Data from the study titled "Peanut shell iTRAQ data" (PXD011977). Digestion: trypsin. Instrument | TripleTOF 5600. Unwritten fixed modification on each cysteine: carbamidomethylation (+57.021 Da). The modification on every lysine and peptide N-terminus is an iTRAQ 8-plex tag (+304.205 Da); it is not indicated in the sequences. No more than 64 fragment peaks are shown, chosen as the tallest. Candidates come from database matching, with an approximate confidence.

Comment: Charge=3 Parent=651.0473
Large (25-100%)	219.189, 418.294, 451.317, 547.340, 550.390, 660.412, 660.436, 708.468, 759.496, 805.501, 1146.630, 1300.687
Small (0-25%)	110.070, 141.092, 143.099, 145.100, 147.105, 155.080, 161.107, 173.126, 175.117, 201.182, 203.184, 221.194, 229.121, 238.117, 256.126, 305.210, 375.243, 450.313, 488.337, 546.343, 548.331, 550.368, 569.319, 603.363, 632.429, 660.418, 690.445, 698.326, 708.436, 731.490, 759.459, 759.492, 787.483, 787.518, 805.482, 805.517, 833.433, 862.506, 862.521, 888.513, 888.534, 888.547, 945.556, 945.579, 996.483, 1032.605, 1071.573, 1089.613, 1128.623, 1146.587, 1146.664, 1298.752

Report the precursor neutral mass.
The expression (m/z − 1.00728) × 3 evaluates to 1950.120 Da.

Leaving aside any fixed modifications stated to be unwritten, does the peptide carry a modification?
No, there is none to report.

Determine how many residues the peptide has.
It contains 14 residues.

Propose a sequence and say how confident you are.
1. IEIVEGSGGPGTVK	0.99

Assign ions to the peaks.
ion	m/z
int GP	155.08
cleaved tag	305.21
b1	418.29
y1	451.32
b2	547.34
y2	550.39
a3	632.43
b3	660.42
y4-H2O	690.45
y4	708.47
b4	759.49
y5-H2O	787.48
y5	805.50
y6	862.52
b5	888.53
b6	945.56
b7	1032.61
b8	1089.61
b9-H2O	1128.62
b9	1146.63
b11	1300.69